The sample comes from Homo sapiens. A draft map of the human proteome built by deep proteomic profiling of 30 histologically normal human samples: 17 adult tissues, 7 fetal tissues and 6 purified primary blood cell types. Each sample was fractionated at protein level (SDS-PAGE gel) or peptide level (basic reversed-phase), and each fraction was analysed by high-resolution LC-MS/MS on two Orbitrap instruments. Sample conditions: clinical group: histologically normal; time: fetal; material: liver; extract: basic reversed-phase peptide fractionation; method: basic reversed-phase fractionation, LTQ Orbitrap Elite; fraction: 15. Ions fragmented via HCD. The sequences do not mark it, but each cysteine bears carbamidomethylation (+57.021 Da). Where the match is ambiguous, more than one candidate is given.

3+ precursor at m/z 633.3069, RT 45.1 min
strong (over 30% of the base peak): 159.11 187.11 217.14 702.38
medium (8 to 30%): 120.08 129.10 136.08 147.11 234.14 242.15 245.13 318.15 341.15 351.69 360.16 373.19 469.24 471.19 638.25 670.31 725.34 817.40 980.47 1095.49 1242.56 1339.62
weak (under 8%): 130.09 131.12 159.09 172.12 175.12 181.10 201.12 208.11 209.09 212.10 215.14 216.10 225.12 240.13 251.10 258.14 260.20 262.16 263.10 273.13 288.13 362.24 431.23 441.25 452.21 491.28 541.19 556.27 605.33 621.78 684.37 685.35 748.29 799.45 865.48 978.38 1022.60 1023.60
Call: SVMLQPFDYDPNEKSK (confidence 0.99)
Intensity explained: 85%
Cleavages seen: 14 of 15
Observed mass: 1896.899 Da
Identified fragments:
120.08  imm F
129.10  y1-18
130.09  y1-17
136.08  imm Y
147.11  y1
159.11  a2
187.11  b2
212.10  internal PN
217.14  internal ML-28
234.14  y2
240.13  internal EK-18
242.15  internal LQ
245.13  internal ML
258.14  internal EK
263.10  internal FD
318.15  b3
341.15  internal PNE
351.69  y6^2
360.16  internal PFD
362.24  y3
373.19  internal MLQ
431.23  b4
469.24  internal PNEK
491.28  y4
541.19  internal FDYD
556.27  internal PNEKS
605.33  y5
621.78  y10^2
638.25  internal PFDYD
670.31  y11^2
684.37  y6-18
685.35  y6-17
702.38  y6
725.34  y12-18^2
817.40  y7
980.47  y8
1095.49  y9
1242.56  y10
1339.62  y11